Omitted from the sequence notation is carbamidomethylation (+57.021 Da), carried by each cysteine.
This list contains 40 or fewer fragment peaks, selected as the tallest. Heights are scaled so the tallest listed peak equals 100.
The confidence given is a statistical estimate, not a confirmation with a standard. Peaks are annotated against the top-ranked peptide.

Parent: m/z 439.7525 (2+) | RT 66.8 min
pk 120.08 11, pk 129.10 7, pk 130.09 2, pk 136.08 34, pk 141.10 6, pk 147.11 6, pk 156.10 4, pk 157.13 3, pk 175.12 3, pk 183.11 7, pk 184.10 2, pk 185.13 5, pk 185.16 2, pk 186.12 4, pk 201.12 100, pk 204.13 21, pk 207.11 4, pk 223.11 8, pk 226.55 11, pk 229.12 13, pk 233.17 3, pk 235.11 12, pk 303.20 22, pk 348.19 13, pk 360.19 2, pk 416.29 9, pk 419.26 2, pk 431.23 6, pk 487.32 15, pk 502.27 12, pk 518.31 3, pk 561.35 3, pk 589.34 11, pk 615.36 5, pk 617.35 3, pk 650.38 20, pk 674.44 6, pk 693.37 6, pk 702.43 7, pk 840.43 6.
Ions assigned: 147.11 y1, 204.13 y2, 303.20 y3, 416.29 y4, 487.32 y5, 650.38 y6, 229.12 b2, 129.10 y1-H2O, 130.09 y1-NH3, 186.12 y2-H2O, 201.12 a2, 431.23 parent-NH3 2+, 157.13 internal AI-CO, 185.13 internal AI, 207.11 internal YA-CO, 235.11 internal YA, 348.19 internal LYA, 136.08 Y immonium
Best candidate: DLYAIVGK
ID confidence: high
Modified residues: none | Calculated mass: 877.4909 Da | Share of listed intensity explained: 71% | Bond coverage: 6 of 7 | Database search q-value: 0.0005 | Source protein: LysM peptidoglycan-binding domain-containing protein (CBS1_02480, A0ABX5QQW4) | Location: 384-391 | Taxon: Fervidobacterium changbaicum | Precursor neutral mass: 877.490 Da | Order not shown by the fragments: D1-L2

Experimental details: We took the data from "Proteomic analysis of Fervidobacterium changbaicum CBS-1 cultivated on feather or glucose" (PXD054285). Taxonomy: Fervidobacterium changbaicum. Recorded for this sample: strain: CBS-1; genome: CP026721. The protease used was trypsin. Acquired on Orbitrap Exploris 480.